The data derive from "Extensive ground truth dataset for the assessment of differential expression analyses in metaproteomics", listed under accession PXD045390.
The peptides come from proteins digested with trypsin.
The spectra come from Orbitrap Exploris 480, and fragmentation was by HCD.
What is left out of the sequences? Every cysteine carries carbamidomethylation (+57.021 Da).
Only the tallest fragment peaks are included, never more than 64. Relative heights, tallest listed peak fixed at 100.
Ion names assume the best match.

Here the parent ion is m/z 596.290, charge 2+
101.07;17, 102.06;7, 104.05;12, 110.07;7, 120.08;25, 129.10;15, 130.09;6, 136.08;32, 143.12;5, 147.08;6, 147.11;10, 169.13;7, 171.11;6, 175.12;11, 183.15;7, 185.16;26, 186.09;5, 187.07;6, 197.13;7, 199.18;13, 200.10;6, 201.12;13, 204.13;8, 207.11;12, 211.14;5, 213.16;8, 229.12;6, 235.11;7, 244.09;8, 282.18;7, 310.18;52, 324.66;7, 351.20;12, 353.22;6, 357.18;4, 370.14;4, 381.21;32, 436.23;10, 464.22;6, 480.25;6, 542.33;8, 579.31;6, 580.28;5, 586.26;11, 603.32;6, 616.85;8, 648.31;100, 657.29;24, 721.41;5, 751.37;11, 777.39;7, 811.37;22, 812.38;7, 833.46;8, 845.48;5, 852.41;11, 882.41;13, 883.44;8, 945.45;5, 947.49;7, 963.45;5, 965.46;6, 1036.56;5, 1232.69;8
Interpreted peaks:
175.12  y1 +R
436.23  y3 +NF
648.31  y5 +PD
324.66  y5²⁺
811.37  y6 +Y
882.41  y7 +A
310.18  b3 +(pyro)-QVV
381.21  b4 +A
282.18  a3
353.22  a4
143.12  VA-CO internal
171.11  VA internal
207.11  AY-CO internal
235.11  AY internal
101.07  imm Q
120.08  imm F
136.08  imm Y
Plausible peptides:
* (pyro)-QVVAYPDNFR: 98%
Share of listed intensity explained: 48% | Backbone bonds with an ion: 5 of 9 | Residues whose order the peaks leave open: Q1-V3, P6-D7, N8-F9
Probable co-eluting peptide: VIQDFMAQTGDVEFGK, 3+, precursor 595.62. Ions: y1 147.11, y2 204.13, b2 213.16, y3 351.20, y4 480.25, y5 579.31, b5 603.32, y8 852.41